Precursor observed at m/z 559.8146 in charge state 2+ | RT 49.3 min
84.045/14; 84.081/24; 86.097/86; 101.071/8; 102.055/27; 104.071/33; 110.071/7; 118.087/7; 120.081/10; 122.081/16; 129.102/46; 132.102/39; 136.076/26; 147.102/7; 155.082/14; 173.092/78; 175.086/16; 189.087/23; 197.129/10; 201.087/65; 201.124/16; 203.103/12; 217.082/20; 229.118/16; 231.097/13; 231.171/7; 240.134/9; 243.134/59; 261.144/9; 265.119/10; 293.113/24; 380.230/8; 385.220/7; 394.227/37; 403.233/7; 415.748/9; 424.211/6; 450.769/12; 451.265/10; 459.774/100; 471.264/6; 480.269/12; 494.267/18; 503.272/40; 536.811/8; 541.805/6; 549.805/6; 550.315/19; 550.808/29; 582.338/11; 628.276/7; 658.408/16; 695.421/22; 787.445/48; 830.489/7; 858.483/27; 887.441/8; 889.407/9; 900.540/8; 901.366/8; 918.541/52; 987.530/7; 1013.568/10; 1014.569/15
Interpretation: AEPRKIYEL
Chance of being right: 0.99
PTMs: none; Chemical formula: C51H83N13O15; Calculated monoisotopic mass: 1117.6132 Da; Error: +1.3 ppm; Matched intensity: 61%; Cleavages seen: 5 of 8; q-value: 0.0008; Organism: Homo sapiens; Order taken from the database: A1-E2, P3-K5
What each peak is:
mz,ion
459.774,y7^2
86.097,imm L/I
173.092,a2
201.087,b2
243.134,y2-H2O
918.541,y7
787.445,internal-PRKIYE
132.102,y1
550.808,precursor-H2O^2
102.055,imm E
858.483,b7
136.076,imm Y
84.081,imm K-NH3
293.113,internal-YE
695.421,b6
494.267,b8^2
658.408,internal-PRKIY
84.045,imm E-H2O
450.769,y7-H2O^2
582.338,b5
265.119,internal-YE-CO
451.265,y7-NH3^2
261.144,y2
830.489,a7
987.530,b8
424.211,y3

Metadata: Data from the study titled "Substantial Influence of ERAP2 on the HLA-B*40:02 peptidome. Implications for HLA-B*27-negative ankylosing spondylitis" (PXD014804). Taxon: Homo sapiens. Sample conditions: strain: HMy2.C1R transfected with HLA-B*40:02; material: B lymphoblastoid cells; extract: HLA class I-bound peptides (W6/32 immunoaffinity, acid elution). The experiment did not involve protease digestion of the sample. Instrument: Q Exactive, HCD.